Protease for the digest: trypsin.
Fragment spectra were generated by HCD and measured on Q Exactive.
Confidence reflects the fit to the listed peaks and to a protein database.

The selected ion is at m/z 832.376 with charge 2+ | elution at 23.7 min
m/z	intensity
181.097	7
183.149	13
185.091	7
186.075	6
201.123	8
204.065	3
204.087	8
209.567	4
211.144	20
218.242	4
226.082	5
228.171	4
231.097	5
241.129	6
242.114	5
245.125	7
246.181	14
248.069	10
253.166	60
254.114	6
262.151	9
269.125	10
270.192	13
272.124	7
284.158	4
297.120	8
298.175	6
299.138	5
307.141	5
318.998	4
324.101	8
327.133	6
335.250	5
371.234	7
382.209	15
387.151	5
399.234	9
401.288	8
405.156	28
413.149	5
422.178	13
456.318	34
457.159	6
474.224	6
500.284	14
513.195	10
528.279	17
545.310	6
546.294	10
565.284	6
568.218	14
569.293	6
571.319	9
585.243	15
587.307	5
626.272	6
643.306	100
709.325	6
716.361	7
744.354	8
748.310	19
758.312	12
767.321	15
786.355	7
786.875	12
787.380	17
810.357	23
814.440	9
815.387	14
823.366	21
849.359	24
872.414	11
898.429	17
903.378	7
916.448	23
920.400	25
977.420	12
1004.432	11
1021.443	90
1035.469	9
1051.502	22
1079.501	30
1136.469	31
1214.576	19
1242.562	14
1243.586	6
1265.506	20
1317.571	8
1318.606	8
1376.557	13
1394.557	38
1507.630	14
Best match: LREEDTATYYC[Carbamidomethyl]SR, very strong, 99%
Modified residues: carbamidomethylation on C11
Theoretical neutral mass: 1662.7308 Da
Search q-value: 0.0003
Stretches of unproven order: L1-R2, S12-R13
Peak identities: 643.31 (b5), 1021.44 (y8), 253.17 (b2-NH3), 1394.56 (y11), 1136.47 (y9), 1079.50 (b9), 405.16 (y3-NH3), 920.40 (y7), 849.36 (y6), 1051.50 (a9), 823.37 (parent-H2O++), 1265.51 (y10), 1214.58 (a10), 748.31 (y5), 898.43 (b8-H2O), 528.28 (b4), 585.24 (y4), 382.21 (b3-NH3), 767.32 (y12-NH3++), 815.39 (b7), 500.28 (a4), 1242.56 (b10), 568.22 (y4-NH3), 270.19 (b2), 422.18 (y3), 1376.56 (y11-H2O), 248.07 (internal C[Carbamidomethyl]S), 262.15 (y2), 399.23 (b3), 744.35 (b6), 324.10 (internal YC[Carbamidomethyl]), 245.13 (y2-NH3), 716.36 (a6), 327.13 (internal YY), 299.14 (internal YY-CO)